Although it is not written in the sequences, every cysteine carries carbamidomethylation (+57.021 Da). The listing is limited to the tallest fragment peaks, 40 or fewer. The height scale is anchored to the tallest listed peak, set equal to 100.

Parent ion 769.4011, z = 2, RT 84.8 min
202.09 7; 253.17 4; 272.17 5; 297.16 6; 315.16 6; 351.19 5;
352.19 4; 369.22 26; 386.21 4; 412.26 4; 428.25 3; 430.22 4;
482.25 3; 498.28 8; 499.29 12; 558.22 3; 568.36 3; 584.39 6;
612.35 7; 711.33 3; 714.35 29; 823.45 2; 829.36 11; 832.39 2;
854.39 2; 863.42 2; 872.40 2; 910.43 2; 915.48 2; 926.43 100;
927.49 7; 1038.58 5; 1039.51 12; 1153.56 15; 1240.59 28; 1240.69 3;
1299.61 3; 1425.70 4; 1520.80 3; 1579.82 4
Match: IAISNLPDSEEPPR (confidence 99%)
Molecular formula: C66H108N18O24
Monoisotopic mass: 1536.7784 Da
Cleavages seen: 9 of 13
Neutral mass: 1536.788 Da
Peaks accounted for: y2 272.17 | y3 369.22 | y4 498.28 | y6 714.35 | y7 829.36 | y8 926.43 | y9 1039.51 | y10 1153.56 | y11 1240.59 | b5 499.29 | b5-NH3 482.25

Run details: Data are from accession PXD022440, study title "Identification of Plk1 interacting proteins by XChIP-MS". Taxonomy: Xenopus laevis. Sample details: material: chromatin immunoprecipitate from sperm nuclei replicated in egg extract; extract: formaldehyde cross-linked chromatin immunoprecipitation, in-gel tryptic digest. Digest: trypsin. The instrument in this experiment was TripleTOF 4600.